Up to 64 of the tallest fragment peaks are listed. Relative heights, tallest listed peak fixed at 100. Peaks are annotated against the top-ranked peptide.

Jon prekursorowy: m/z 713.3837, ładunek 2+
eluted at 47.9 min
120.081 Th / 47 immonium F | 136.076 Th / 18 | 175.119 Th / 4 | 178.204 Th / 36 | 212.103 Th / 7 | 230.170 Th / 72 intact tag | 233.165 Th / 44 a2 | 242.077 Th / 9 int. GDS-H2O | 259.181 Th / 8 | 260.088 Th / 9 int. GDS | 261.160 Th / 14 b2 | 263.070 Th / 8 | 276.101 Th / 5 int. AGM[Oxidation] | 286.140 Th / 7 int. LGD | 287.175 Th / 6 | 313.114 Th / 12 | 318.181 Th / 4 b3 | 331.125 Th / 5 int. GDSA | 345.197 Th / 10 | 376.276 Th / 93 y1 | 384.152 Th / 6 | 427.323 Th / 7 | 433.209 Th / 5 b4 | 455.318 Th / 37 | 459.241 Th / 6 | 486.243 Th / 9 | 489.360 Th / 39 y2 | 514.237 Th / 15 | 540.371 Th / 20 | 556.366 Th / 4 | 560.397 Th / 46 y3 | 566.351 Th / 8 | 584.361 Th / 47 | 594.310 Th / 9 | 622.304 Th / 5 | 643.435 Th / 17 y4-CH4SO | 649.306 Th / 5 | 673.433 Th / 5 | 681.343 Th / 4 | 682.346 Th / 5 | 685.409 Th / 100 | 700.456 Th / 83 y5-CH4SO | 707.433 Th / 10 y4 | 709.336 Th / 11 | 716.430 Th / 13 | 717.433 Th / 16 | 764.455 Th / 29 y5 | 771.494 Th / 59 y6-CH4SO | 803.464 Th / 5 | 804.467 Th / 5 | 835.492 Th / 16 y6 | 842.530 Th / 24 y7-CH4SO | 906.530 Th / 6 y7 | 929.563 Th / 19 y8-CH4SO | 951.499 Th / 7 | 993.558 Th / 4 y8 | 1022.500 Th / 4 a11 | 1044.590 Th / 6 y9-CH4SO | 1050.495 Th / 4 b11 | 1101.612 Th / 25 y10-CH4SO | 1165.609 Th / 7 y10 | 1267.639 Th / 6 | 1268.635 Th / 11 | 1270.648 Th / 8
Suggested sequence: FLGDSAAGM[Oxidation]AIK[TMT6plex]
Assignment confidence: 0.99
Modifications: oxidation on M9 and a TMT 6/10/11-plex tag on K12
Calculated monoisotopic mass: 1424.7536 Da
Mass error: -0.6 ppm
Bonds covered: 10 of 11
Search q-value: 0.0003
From protein: Hypoxia up-regulated protein 1 (Hyou1, Q9JKR6)
Residues: 80-91
Residues the ladder does not order: F1-L2

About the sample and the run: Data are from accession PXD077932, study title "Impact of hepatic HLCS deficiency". The sample originates from Mus musculus. Sample details: run type: fraction series; material: liver; genotype: Hlcs floxed; time: 24 h fasted; tmt mix: eGFP-injected control and iCre-injected Hlcs liver knockout; fraction: 4. Digestion protease: trypsin. Fragmentation by HCD; spectra measured on Orbitrap Fusion Lumos.